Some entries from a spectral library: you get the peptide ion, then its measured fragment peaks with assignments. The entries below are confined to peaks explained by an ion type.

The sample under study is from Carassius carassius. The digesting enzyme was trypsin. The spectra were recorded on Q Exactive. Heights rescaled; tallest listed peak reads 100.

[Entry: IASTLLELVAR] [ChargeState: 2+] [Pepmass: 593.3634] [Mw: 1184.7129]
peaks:
* 157.1334/15 = a2
* 175.1183/4 = y1
* 185.1282/17 = b2
* 199.1803/1 = int. LL-28
* 227.1743/2 = int. LL
* 242.1129/1 = int. AST-18
* 243.1332/1 = int. LE
* 246.1547/5 = y2
* 254.1483/2 = b3-18
* 260.1234/1 = int. AST
* 272.1608/3 = b3
* 345.2234/8 = y3
* 355.1955/7 = b4-18
* 356.2149/1 = int. LLE
* 373.2066/4 = b4
* 458.3058/18 = y4
* 486.2921/3 = b5
* 569.3392/2 = y5-18
* 587.3500/37 = y5
* 700.4342/79 = y6
* 813.5167/43 = y7
* 914.5631/26 = y8
* 983.5873/2 = y9-18
* 1001.5962/100 = y9
* 1072.6301/39 = y10
ID confidence: high, 99%

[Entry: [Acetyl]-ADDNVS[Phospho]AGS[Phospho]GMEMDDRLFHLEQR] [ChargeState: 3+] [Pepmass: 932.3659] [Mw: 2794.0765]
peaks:
* 175.1182/3 = y1
* 229.0813/5 = b2
* 231.0604/4 = int. DD
* 303.1764/5 = y2
* 344.1059/4 = b3
* 440.1371/4 = b4-18
* 458.1501/16 = b4
* 539.2025/3 = b5-18
* 557.2203/5 = b5
* 664.8364/5 = y10^2+
* 794.8801/4 = y12^2+
* 888.9078/20 = y14^2+
* 923.4130/5 = y15-98^2+
* 951.9315/10 = y16-98^2+
* 987.4484/18 = y17-98^2+
* 1070.9568/23 = y18-98^2+
* 1213.6492/40 = y9
* 1459.7006/14 = y11
* 1902.8551/100 = y16-98
ID confidence: high, 99%